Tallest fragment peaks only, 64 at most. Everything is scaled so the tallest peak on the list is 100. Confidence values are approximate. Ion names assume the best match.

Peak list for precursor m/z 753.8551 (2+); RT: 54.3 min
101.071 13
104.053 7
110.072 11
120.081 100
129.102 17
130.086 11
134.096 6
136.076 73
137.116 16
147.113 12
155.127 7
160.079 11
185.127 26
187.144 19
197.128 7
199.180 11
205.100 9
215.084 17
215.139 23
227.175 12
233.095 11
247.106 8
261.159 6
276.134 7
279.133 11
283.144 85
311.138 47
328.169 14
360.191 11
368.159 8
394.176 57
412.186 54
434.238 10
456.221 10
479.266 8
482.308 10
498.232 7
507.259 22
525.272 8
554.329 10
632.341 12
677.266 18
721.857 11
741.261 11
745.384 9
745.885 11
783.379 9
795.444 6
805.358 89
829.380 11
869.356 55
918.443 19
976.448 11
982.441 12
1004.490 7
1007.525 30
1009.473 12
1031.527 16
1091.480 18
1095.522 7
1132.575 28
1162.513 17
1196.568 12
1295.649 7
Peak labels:
- Imm-M, 104.05
- Imm-H, 110.07
- Imm-F, 120.08
- y1-18, 129.10
- y1-17, 130.09
- Imm-Y, 136.08
- y1, 147.11
- internal-TL-28, 187.14
- internal-TL-18, 197.13
- internal-LI-28, 199.18
- internal-TL, 215.14
- internal-LI, 227.18
- y2-18, 276.13
- a2, 283.14
- b2, 311.14
- b3-18, 394.18
- b3, 412.19
- y4-64, 434.24
- y4, 498.23
- b4-18, 507.26
- b4, 525.27
- precursor-64^2, 721.86
- y7-64, 805.36
- y7, 869.36
- y8-64, 918.44
- y8, 982.44
- b8, 1009.47
- y9-64, 1031.53
- y9, 1095.52
- y10-64, 1132.58
- y10, 1196.57
Peptide matches:
#1 FYTLIPHDFGM[Oxidation]K with a sodium ion in place of a proton (+21.982 Da) (unlocalised) 90%

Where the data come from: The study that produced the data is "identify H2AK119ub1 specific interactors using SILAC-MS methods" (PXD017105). Species: Homo sapiens. Sample details: strain: HEK293T; material: nuclear extract pull-down; extract: mononucleosome pull-down, in-gel digest; bait: H2AK119ub1 mononucleosome and unmodified H2A mononucleosome mixed. Digestion of the proteins employed trypsin. Mass spectrometer: Q Exactive. Fragmentation method: HCD.